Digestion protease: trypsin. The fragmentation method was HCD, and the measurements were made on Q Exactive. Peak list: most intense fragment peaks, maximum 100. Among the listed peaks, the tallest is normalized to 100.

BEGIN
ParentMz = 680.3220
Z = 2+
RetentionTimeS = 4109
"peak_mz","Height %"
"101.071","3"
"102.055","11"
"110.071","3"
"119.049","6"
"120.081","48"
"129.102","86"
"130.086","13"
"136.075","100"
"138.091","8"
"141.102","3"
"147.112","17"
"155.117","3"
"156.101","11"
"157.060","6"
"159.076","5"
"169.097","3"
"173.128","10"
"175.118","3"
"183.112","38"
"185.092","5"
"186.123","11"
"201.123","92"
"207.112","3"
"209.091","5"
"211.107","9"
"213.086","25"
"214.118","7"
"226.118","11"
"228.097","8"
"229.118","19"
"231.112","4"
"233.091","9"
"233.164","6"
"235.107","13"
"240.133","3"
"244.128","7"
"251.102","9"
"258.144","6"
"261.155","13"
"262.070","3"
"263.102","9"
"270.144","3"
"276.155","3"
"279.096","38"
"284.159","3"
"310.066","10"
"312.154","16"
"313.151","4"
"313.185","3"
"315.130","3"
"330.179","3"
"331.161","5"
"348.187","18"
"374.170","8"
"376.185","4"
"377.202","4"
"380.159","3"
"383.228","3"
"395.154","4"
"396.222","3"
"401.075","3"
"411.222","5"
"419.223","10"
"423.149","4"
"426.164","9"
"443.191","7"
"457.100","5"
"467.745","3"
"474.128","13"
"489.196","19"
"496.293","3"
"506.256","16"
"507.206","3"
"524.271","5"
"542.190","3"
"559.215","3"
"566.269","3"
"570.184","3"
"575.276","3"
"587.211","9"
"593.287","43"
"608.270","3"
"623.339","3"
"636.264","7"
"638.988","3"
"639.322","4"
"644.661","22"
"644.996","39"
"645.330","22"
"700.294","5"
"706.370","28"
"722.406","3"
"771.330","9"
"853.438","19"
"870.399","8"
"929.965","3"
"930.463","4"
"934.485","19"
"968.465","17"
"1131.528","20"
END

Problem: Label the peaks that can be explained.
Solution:
| m/z | ion |
|---|---|
| 147.112 | y1 |
| 261.155 | y2 |
| 348.187 | y3 |
| 419.223 | y4 |
| 506.256 | y5 |
| 593.287 | y6 |
| 706.370 | y7 |
| 853.438 | y8 |
| 968.465 | y9 |
| 1131.528 | y10 |
| 566.269 | y10++ |
| 229.118 | b2 |
| 507.206 | b4 |
| 129.102 | y1-H2O |
| 130.086 | y1-NH3 |
| 244.128 | y2-NH3 |
| 330.179 | y3-H2O |
| 331.161 | y3-NH3 |
| 575.276 | y6-H2O |
| 211.107 | b2-H2O |
| 374.170 | b3-H2O |
| 489.196 | b4-H2O |
| 636.264 | b5-H2O |
| 102.055 | a1 |
| 201.123 | a2 |
| 159.076 | internal-SA |
| 235.107 | internal-DF-CO |
| 251.102 | internal-YD-CO |
| 263.102 | internal-DF |
| 279.096 | internal-YD |
| 376.185 | internal-DFL |
| 426.164 | internal-YDF |
| 120.081 | immonium F |
| 136.075 | immonium Y |

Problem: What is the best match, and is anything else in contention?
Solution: EVYDFLSSASNK
Conf.: high

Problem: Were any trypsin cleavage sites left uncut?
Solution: Missed sites: 0.

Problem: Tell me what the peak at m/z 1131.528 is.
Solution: It is y10 at m/z 1131.528: the last 10 residues (YDFLSSASNK), charge 1+.